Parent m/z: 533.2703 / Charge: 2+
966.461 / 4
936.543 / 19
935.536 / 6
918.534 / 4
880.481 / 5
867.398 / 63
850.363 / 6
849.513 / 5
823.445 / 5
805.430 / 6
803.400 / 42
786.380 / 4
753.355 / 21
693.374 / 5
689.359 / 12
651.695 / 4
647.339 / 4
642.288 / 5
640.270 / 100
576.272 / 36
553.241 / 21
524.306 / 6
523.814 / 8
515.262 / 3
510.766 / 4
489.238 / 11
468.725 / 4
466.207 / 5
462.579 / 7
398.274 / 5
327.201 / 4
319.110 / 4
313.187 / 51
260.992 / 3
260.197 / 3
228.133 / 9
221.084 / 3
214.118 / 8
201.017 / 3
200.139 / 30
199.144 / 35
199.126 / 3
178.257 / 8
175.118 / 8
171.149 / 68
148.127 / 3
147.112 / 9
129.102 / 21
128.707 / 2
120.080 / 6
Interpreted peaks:
* 175.118 = y1
* 466.207 = y4
* 553.241 = y5
* 640.270 = y6
* 753.355 = y7
* 867.398 = y8
* 966.461 = y9
* 199.144 = b2
* 313.187 = b3
* 489.238 = y5-CH4SO
* 576.272 = y6-CH4SO
* 689.359 = y7-CH4SO
* 803.400 = y8-CH4SO
* 850.363 = y8-NH3
* 171.149 = a2
* 200.139 = int(NI-CO)
* 214.118 = int(VN)
* 228.133 = int(NI)
* 327.201 = int(VNI)
Possible identities: {"VVNISSSM[Oxidation]GR": "very high"}
Modifications: oxidation on M8 | Formula: C42H76N14O16S | Monoisotopic mass: 1064.5284 Da | Mass error: -2.2 ppm | Explained intensity: 75% | Bonds covered: 7 of 9 | Stretches of unproven order: S7-G9

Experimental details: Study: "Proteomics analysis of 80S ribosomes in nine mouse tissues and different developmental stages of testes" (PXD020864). The sample was prepared from Mus musculus. Sample details: material: liver; time: adult; extract: 80S ribosome (monosome) proteins. Protein cleavage by trypsin. The measurements used Orbitrap Fusion Lumos as the mass spectrometer and HCD for fragmentation.